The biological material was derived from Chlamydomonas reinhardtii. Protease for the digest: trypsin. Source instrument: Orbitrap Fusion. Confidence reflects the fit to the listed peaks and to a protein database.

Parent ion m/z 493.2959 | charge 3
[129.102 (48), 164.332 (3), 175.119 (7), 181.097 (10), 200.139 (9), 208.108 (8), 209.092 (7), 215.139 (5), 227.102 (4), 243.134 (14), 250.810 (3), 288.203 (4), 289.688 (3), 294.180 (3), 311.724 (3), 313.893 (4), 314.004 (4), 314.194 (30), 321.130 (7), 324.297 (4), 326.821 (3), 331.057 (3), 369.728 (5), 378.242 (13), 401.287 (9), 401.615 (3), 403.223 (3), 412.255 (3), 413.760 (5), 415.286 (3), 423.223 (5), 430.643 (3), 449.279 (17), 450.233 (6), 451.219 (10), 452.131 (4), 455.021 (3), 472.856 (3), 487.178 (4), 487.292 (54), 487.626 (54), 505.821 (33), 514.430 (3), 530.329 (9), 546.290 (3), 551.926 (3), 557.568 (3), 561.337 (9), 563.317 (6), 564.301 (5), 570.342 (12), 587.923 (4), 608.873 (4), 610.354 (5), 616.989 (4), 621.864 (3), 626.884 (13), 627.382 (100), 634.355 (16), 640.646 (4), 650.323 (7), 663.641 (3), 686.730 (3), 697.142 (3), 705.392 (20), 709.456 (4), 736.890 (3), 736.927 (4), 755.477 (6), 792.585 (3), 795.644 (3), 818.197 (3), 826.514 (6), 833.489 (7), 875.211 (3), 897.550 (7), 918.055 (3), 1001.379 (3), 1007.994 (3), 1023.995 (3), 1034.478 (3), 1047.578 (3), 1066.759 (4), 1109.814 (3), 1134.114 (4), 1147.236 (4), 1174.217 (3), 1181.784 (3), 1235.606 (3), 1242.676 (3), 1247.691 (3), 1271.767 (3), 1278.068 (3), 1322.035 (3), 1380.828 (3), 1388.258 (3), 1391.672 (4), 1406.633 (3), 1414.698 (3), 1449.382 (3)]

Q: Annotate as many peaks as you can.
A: y1 (175.119); int(AK) (200.139); b2-H2O (208.108); b2-NH3 (209.092); int(LE-CO) (215.139); int(PE) (227.102); int(LE) (243.134); y2 (288.203); y5²⁺ (314.194); y6-NH3²⁺ (369.728); y6²⁺ (378.242); y3 (401.287); y7²⁺ (413.760); y8²⁺ (449.279); b4-H2O (450.233); b4-NH3 (451.219); prec-H2O³⁺ (487.292); prec-H2O³⁺ M+1 (487.626); y9²⁺ (505.821); y4 (530.329); y10-H2O²⁺ (561.337); b5-H2O (563.317); b5-NH3 (564.301); y10²⁺ (570.342); y5-NH3 (610.354); y11²⁺ (626.884); y5 (627.382); b6-H2O (634.355); b7-H2O (705.392); y6 (755.477); y7 (826.514); b8-H2O (833.489); y8 (897.550)

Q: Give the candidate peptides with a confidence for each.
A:
1. QPLELAAKPELIR (confident)

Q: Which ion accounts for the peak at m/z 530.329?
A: For m/z 530.329, the assignment is y4: the last 4 residues (ELIR), charge 1+.

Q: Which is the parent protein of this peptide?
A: Protein LHCP TRANSLOCATION DEFECT (CHLRE_12g551950v5, A8IYJ6), residues 141 to 153.

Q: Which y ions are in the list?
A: y1, y2, y3, y4, y5, y6, y7, y8, y9, y10 and y11.

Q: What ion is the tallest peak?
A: The peak at m/z 627.382 is the ion y5, which here means the last 5 residues (PELIR), charge 1+.